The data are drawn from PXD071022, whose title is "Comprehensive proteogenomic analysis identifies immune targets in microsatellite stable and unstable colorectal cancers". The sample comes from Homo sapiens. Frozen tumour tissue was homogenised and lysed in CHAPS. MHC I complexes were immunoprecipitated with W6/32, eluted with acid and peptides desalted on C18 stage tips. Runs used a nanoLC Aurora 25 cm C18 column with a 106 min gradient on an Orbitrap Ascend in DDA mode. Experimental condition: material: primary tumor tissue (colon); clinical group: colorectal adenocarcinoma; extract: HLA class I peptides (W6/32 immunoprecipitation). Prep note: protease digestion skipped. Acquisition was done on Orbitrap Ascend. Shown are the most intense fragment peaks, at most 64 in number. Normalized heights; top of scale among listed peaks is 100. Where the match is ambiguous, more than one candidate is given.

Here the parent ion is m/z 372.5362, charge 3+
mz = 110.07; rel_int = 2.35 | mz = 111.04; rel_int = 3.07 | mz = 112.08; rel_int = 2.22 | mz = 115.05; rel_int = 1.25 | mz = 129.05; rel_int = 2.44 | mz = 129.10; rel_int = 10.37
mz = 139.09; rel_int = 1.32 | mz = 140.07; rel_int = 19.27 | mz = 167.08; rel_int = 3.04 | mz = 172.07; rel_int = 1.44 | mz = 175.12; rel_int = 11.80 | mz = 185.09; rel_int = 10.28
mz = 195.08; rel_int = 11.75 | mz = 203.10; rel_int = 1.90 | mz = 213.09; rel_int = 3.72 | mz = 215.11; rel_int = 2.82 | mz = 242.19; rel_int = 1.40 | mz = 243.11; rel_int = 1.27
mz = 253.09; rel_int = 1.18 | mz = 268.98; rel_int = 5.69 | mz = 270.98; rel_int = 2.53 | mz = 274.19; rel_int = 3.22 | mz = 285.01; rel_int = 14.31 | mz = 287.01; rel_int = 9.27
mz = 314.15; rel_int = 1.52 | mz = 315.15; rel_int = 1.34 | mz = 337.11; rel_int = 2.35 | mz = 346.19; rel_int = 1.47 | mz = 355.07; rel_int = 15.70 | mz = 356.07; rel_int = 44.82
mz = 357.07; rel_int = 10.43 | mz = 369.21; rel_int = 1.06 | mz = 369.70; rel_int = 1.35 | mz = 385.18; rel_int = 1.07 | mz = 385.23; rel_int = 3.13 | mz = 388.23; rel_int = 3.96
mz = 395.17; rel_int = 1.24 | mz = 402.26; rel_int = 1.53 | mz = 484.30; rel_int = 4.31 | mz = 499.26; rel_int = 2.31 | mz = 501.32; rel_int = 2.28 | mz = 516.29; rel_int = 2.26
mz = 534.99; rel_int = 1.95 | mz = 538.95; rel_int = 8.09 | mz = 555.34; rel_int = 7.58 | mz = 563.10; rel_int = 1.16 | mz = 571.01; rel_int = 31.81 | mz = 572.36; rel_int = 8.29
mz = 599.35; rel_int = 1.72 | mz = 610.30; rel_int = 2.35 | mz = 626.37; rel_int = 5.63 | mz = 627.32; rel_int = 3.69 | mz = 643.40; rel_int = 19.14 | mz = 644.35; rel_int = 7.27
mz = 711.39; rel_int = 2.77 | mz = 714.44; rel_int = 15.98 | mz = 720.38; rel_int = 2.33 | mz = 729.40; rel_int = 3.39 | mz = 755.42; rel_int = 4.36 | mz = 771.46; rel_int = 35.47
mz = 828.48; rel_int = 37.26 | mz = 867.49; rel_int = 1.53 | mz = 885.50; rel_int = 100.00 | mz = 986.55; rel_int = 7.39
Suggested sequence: ETGGGAAAVARR
Confidence: 99%
Chemical formula: C44H78N18O16
Error: +2.2 ppm
Share of listed intensity explained: 50%
Backbone bonds with an ion: 10 of 11
From protein: Achaete-scute homolog 2 (ASCL2, Q99929)
Precursor neutral mass: 1114.587 Da
Order taken from the database: A10-R11
Fragment annotation:
m/z 115.05: internal-GG
m/z 172.07: internal-GGG
m/z 175.12: y(1)
m/z 203.10: a(2)
m/z 213.09: b(2)-H2O
m/z 243.11: internal-GGGA
m/z 385.23: y(3)-NH3
m/z 402.26: y(3)
m/z 484.30: y(4)-NH3
m/z 501.32: y(4)
m/z 555.34: y(5)-NH3
m/z 572.36: y(5)
m/z 626.37: y(6)-NH3
m/z 643.40: y(6)
m/z 714.44: y(7)
m/z 771.46: y(8)
m/z 828.48: y(9)
m/z 885.50: y(10)
m/z 986.55: y(11)